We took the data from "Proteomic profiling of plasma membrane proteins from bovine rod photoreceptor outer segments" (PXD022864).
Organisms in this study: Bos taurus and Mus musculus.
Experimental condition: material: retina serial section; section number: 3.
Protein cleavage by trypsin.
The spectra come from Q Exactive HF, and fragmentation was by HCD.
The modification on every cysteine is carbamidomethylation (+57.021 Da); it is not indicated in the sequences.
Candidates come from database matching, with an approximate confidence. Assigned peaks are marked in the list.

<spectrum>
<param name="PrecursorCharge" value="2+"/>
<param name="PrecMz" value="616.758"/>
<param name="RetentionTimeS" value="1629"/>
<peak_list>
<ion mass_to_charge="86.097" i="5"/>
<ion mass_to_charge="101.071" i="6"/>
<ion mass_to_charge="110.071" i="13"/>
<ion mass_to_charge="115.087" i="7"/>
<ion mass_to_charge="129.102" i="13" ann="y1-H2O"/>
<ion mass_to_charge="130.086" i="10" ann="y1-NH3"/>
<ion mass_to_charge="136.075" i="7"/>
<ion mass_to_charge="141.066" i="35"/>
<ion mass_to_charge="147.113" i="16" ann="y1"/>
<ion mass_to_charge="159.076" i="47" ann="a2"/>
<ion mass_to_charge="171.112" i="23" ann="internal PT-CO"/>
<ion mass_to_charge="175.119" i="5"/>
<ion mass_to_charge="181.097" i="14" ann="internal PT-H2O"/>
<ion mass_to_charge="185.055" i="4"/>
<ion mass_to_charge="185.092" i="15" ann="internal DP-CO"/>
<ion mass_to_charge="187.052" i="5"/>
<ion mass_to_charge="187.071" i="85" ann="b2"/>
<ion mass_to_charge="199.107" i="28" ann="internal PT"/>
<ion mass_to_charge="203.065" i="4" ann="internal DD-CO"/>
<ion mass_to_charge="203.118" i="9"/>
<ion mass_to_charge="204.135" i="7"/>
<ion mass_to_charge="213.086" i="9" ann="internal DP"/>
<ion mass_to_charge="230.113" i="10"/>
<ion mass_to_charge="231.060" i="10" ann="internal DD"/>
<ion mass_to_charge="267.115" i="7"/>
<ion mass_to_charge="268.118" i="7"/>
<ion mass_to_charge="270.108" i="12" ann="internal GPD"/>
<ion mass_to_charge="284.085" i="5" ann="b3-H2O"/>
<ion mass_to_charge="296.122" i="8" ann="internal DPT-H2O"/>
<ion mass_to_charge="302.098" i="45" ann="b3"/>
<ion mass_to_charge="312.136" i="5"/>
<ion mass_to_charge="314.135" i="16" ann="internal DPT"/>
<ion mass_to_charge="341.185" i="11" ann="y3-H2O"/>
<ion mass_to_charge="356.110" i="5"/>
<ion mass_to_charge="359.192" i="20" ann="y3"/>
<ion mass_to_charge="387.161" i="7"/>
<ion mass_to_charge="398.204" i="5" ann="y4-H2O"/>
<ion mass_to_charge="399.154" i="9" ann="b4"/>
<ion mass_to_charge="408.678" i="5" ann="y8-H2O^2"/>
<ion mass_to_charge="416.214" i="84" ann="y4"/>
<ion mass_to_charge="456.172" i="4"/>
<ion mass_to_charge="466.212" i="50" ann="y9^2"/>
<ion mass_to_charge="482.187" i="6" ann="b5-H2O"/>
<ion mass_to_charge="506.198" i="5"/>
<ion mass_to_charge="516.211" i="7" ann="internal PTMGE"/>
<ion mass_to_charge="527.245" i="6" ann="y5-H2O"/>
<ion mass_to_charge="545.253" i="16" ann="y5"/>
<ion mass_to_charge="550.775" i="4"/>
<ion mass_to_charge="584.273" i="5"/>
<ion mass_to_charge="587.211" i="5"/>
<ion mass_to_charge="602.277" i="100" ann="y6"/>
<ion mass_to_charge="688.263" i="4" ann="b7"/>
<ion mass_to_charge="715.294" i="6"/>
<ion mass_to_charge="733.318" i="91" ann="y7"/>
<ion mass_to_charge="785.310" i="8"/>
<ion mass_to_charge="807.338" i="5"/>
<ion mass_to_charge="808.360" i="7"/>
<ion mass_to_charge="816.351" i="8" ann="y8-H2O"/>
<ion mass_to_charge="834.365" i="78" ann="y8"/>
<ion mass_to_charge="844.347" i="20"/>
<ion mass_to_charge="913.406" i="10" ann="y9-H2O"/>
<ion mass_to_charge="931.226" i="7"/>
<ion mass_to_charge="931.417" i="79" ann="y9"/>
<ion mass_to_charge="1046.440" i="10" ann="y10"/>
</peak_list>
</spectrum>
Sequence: ADDPTMGEGPDK
Confidence: 0.99
Modified residues: none
Intensity explained: 81%
Backbone bonds with an ion: 9 of 11
From protein: Syntaxin-binding protein 1 (STXBP1, P61763)
Position in protein: 214-225
Species: Bos taurus
Observed mass: 1231.501 Da
Order not shown by the fragments: A1-D2, P10-D11